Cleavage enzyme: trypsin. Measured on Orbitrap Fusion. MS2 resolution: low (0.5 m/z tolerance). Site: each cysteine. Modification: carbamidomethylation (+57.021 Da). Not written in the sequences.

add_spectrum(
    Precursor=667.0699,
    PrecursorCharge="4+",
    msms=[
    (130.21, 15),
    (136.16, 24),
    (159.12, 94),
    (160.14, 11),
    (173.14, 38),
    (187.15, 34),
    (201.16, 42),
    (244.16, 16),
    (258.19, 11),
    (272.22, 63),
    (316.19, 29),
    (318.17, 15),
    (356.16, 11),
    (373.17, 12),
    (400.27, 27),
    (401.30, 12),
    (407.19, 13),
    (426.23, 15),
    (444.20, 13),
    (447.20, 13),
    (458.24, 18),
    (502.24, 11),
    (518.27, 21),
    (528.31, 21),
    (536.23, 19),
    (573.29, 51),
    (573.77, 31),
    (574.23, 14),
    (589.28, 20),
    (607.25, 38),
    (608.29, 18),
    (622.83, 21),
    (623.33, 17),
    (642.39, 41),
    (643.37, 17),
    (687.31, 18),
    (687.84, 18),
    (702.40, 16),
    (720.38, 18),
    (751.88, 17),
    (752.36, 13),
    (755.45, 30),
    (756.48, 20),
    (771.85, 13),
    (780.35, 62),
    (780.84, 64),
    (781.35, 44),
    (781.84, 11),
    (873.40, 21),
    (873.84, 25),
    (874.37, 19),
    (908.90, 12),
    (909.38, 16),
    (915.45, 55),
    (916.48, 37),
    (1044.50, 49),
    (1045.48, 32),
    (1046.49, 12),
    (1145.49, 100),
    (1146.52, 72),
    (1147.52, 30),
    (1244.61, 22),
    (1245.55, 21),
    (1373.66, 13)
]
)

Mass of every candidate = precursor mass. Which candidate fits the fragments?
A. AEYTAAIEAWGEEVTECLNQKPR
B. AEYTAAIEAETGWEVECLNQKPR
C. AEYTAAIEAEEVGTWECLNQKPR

A, namely AEYTAAIEAWGEEVTECLNQKPR.

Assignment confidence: 99%
Fragment matches:
272.22,y2
400.27,y3
528.31,y4
642.39,y5
755.45,y6
915.45,y7
458.24,y7 2+
1044.50,y8
1145.49,y9
1244.61,y10
622.83,y10 2+
1373.66,y11
687.84,y11 2+
780.84,y13 2+
873.84,y14 2+
909.38,y15 2+
201.16,b2
536.23,b5
607.25,b6
720.38,b7
447.20,b4-H2O
518.27,b5-H2O
589.28,b6-H2O
173.14,a2
573.29,b11-H2O 2+ or y9 2+
702.40,b13-H2O 2+ or b7-H2O
751.88,y12 2+ or b14-H2O 2+
136.16,immonium Y
159.12,immonium W
608.29,b6 iso1
643.37,y5 iso1
916.48,y7 iso1
1045.48,y8 iso1
1146.52,y9 iso1
1245.55,y10 iso1